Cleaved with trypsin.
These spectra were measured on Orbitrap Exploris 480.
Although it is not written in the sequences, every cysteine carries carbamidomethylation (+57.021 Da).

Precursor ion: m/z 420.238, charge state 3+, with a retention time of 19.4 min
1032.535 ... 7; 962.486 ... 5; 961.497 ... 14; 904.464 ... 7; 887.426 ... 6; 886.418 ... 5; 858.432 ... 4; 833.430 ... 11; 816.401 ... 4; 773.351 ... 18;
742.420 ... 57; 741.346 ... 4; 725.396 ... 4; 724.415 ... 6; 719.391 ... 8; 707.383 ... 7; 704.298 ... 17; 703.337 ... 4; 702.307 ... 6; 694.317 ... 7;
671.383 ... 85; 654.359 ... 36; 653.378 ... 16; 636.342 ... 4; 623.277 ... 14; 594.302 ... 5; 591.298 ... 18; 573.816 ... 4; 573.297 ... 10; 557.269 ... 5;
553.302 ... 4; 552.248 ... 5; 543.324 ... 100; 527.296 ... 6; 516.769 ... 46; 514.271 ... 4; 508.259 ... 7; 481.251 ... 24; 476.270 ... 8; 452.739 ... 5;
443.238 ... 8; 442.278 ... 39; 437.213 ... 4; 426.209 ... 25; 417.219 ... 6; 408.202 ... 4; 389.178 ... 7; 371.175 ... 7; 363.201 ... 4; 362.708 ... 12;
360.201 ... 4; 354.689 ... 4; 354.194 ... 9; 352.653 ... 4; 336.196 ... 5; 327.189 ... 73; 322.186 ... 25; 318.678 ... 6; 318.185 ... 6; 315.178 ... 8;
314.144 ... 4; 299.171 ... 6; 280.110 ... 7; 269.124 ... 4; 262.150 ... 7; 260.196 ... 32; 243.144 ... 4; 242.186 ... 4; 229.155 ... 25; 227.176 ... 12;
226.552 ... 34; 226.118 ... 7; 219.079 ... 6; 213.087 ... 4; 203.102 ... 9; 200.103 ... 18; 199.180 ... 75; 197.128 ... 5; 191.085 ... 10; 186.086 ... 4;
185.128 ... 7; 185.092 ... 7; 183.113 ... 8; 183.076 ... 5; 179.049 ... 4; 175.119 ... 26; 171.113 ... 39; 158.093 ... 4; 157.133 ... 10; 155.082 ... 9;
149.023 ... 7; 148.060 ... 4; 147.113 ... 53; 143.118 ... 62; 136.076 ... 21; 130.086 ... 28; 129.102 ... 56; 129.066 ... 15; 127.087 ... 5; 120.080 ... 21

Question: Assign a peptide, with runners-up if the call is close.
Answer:
* IIAGANKDSELK | very high, 99%

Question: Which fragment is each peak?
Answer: y1 = 147.113, y2 = 260.196, y4 = 476.270, y5 = 591.298, y6 = 719.391, y6++ = 360.201, y7 = 833.430, y7++ = 417.219, y8 = 904.464, y8++ = 452.739, y9 = 961.497, y9++ = 481.251, y10 = 1032.535, y10++ = 516.769, b2 = 227.176, y1-H2O = 129.102, y1-NH3 = 130.086, y2-H2O = 242.186, y7-NH3 = 816.401, y10-NH3++ = 508.259, a2 = 199.180, internal AGA = 200.103, internal AGAN = 314.144